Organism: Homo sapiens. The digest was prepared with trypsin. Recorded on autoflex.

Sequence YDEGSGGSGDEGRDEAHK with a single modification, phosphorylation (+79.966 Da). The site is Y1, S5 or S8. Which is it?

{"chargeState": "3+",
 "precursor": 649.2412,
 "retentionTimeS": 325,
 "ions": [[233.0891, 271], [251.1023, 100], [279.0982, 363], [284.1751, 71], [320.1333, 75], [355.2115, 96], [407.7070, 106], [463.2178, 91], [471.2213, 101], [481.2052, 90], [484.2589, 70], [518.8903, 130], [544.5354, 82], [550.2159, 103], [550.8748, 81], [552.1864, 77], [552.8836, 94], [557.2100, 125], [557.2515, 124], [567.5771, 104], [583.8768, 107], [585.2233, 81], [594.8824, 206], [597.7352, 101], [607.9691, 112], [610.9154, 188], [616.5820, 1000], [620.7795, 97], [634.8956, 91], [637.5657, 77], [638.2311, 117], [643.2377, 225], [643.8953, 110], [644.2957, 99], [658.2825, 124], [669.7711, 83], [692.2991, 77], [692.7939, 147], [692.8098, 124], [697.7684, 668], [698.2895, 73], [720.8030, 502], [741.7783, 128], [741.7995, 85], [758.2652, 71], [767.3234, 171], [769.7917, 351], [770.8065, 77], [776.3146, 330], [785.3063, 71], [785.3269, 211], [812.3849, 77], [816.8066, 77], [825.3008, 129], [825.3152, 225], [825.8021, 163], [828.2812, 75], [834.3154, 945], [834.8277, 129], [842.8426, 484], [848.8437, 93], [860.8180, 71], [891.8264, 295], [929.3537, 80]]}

The modification resides on S8; written in full, YDEGSGGS[Phospho]GDEGRDEAHK. Take b5 at 552.1864 and y13²⁺ at 697.7684: this evidence fits S8 and not S5. The ion evidence from b2 at 279.0982, y13²⁺ at 697.7684 and y16²⁺ at 834.3154 matches a modified S8 and not a modification on Y1.

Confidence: 0.95
Peak annotations:
251.1023,a2
279.0982,b2
284.1751,y2
355.2115,y3
471.2213,y8²⁺
484.2589,y4
552.1864,b5
557.2515,y10²⁺
616.5820,prec-H3PO4³⁺
643.2377,prec-H2O³⁺
692.2991,y14-H3PO4²⁺
697.7684,y13²⁺
720.8030,y15-H3PO4²⁺
769.7917,y15²⁺
785.3269,y16-H3PO4²⁺
812.3849,y7
825.3152,y16-H2O²⁺
825.8021,y16-NH3²⁺
834.3154,y16²⁺
842.8426,y17-H3PO4²⁺
891.8264,y17²⁺